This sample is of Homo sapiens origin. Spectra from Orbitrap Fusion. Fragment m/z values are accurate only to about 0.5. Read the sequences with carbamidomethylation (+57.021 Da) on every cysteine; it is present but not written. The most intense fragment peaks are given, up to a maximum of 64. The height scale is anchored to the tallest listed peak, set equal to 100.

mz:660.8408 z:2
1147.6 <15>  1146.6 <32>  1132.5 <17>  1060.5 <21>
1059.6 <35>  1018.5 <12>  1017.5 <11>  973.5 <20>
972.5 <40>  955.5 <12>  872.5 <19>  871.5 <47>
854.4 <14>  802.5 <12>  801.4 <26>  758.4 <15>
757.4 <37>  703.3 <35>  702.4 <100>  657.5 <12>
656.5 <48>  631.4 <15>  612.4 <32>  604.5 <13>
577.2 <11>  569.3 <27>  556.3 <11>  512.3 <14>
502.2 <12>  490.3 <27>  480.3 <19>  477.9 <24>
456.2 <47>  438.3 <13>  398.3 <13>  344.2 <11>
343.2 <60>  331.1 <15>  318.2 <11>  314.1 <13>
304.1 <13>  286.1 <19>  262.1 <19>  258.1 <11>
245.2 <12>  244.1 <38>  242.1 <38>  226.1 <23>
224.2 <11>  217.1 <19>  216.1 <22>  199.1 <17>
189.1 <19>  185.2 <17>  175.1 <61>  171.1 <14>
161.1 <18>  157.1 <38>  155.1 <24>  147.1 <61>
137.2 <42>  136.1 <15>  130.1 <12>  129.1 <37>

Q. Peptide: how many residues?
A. Residue count: 13.

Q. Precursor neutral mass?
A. 1319.667 Da, from (m/z − 1.00728) × 2.

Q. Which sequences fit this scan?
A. SSSSTNTSLLTSK(+8) (prob. 99%)

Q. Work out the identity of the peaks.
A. 147.1 a2, 175.1 b2, 343.2 y3, 656.5 y6, 871.5 y8, 456.2 y4, 137.2 y1-H2O, 972.5 y9, 157.1 b2-H2O, 242.1 y2, 244.1 b3-H2O, 757.4 y7, 1059.6 y10, 1146.6 y11, 569.3 y5, 155.1 y1, 1060.5 y10 isotope, 973.5 y9 isotope, 872.5 y8 isotope, 262.1 b3, 331.1 b4-H2O, 1147.6 y11 isotope, 758.4 y7 isotope, 854.4 y8-NH3, 438.3 y4-H2O, 657.5 y6 isotope, 955.5 y9-NH3, 224.2 y2-H2O

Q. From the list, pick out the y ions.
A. y1, y2, y3, y4, y5, y6, y7, y8, y9, y10 and y11.

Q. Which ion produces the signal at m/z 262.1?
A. The peak at m/z 262.1 is the ion b3, which here means the first 3 residues (SSS), charge 1+.